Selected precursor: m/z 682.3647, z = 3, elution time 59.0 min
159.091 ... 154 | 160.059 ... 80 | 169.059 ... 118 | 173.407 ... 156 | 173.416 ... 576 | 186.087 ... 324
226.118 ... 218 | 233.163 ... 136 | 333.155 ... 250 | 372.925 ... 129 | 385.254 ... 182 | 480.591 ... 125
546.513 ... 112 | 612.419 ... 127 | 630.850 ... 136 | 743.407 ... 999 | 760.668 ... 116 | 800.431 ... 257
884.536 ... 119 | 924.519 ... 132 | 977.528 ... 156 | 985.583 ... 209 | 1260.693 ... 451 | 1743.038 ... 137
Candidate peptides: no confident match

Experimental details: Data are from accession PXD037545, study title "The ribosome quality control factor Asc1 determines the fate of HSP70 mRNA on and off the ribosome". organism=Saccharomyces cerevisiae. Asc1-3xFLAG yeast in YPD at 25°C, heat shocked 1 h at 42°C; glass-bead lysis; anti-FLAG M2 bead IP; in-gel trypsin digest; C18 nanoLC with 2-35% acetonitrile gradient; Orbitrap Fusion MS/MS. Recorded for this sample: strain: BY4741; material: cell lysate; genotype: Asc1-3xFLAG tagged; treatment: heat shock 42°C; time: 1 h; medium: YPD; extract: anti-FLAG immunoprecipitation. Proteolytic enzyme: trypsin. Instrument of acquisition: Orbitrap Fusion.